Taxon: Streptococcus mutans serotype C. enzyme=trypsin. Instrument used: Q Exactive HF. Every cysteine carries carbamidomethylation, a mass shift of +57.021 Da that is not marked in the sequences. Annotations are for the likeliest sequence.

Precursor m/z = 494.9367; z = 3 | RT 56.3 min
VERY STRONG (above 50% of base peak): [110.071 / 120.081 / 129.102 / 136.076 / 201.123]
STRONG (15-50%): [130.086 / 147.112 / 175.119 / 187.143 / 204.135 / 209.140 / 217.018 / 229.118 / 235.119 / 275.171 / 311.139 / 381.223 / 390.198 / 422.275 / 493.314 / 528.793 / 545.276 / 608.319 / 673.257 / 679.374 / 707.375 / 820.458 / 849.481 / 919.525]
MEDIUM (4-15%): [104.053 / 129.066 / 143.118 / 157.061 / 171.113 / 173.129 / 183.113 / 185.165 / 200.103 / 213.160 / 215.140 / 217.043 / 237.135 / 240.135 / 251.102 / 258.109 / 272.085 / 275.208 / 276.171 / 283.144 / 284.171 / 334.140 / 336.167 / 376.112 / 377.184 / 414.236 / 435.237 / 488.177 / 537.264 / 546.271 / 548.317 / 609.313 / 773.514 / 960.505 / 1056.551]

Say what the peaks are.
147.112 is y1 +K | 204.135 is y2 +G | 275.171 is y3 +A | 390.198 is y4 +D | 537.264 is y5 +F | 707.375 is y7 +VA | 820.458 is y8 +L | 919.525 is y9 +V | 528.793 is y10(2+) +H | 229.118 is b2 +VE | 129.102 is y1-18 | 130.086 is y1-17 | 546.271 is b5-18 | 201.123 is a2 | 334.140 is int(AFD) | 336.167 is int(PTH) | 435.237 is int(PTHV) | 548.317 is int(PTHVL) | 110.071 is immonium H | 120.081 is immonium F

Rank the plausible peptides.
- VEPTHVLVAFDAGK | secure, 99%

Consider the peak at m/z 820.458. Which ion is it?
Assignment for m/z 820.458: y8, i.e. the last 8 residues (LVAFDAGK), charge 1+.

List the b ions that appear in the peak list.
b2.